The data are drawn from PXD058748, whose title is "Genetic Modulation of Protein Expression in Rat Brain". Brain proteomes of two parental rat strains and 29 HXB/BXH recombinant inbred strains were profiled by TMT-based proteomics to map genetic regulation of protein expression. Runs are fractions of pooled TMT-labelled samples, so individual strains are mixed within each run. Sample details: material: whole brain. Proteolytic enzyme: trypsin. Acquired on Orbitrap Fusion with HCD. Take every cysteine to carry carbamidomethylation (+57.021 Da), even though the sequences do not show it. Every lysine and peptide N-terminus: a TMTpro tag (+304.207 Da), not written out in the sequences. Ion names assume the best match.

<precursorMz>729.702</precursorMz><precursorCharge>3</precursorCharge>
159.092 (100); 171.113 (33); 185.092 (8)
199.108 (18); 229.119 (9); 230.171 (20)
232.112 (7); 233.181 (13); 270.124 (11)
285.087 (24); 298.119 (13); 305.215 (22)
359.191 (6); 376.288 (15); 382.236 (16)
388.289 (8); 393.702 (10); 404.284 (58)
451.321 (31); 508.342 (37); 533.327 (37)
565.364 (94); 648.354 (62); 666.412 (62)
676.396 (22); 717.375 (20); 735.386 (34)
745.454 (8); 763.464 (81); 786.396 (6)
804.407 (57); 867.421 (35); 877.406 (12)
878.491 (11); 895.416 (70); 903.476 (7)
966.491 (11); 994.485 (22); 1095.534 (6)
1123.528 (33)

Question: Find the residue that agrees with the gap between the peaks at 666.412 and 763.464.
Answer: Delta = 97.052; match: proline (P) (residue mass 97.053).

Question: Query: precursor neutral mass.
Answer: Take the m/z, subtract 1.00728, multiply what remains by 3, and you get 2186.084 Da.

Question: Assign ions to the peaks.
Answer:
y1+: 451.321
y2+: 508.342
y3+: 565.364
y4+: 666.412
y5+: 763.464
y5++: 382.236
y6+: 878.491
b1+: 404.284
b2+: 533.327
b3+: 648.354
b4+: 735.386
b5+: 895.416
b6+: 994.485
b7+: 1123.528
y5-H2O+: 745.454
b4-H2O+: 717.375
b5-H2O+: 877.406
a1+: 376.288
a5+: 867.421
a6+: 966.491
a7+: 1095.534
internal PT-CO: 171.113
internal PT: 199.108
internal VE: 229.119
imm W: 159.092
cleaved tag: 305.215

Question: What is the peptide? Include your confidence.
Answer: VEDSCVEWDPTGGK
ID confidence: very strong, 99%